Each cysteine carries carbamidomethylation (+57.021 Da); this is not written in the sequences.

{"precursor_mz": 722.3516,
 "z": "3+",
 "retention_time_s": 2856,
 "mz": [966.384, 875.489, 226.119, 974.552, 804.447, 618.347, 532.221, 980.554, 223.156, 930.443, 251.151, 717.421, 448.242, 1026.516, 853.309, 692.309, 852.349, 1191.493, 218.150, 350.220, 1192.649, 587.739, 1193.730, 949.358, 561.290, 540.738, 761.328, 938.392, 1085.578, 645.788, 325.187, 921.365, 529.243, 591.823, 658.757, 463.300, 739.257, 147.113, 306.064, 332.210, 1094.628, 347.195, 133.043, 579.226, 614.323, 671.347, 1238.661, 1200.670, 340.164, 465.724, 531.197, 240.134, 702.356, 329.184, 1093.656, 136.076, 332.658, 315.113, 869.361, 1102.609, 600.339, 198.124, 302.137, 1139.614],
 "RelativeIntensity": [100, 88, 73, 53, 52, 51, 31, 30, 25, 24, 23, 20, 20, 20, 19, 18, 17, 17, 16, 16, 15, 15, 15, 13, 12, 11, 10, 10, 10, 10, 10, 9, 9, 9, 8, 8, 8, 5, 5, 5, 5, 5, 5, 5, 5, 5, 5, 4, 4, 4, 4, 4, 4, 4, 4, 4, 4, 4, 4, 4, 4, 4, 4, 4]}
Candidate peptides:
  IPGCTYCNPQVASVGLTEAK | 0.99
Molecular formula: C92H149N25O31S2 | Theoretical neutral mass: 2164.0293 Da | Matched intensity: 64% | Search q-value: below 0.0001 | Protein match: Dihydrolipoyl dehydrogenase (lpdA-1, Q57D13) | Protein positions: 368-387 | Measured neutral mass: 2164.033 Da | Residues whose order the peaks leave open: I1-T5, G15-L16
Ions assigned: 147.113 -> y1 +K; 218.150 -> y2 +A; 347.195 -> y3 +E; 448.242 -> y4 +T; 618.347 -> y6 +GL; 717.421 -> y7 +V; 804.447 -> y8 +S; 875.489 -> y9 +A; 974.552 -> y10 +V; 1102.609 -> y11 +Q; 600.339 -> y12(2+) +P; 529.243 -> b5; 692.309 -> b6 +Y; 852.349 -> b7 +C; 966.384 -> b8 +N; 1191.493 -> b10 +PQ; 329.184 -> y3-H2O; 1085.578 -> y11-NH3; 591.823 -> y12-NH3(2+); 949.358 -> b8-NH3; 938.392 -> a8; 198.124 -> internal PQ-CO; 226.119 -> internal PQ; 302.137 -> internal TEA; 315.113 -> internal PGC; 325.187 -> internal PQV; 340.164 -> internal NPQ; 579.226 -> internal PGCTY; 739.257 -> internal PGCTYC; 133.043 -> imm. C(cam); 136.076 -> imm. Y

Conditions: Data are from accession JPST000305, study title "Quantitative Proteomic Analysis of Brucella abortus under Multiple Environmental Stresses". Derived from Brucella abortus. Experimental condition: strain: 104-M; material: cells. enzyme=trypsin. Recorded on Q Exactive.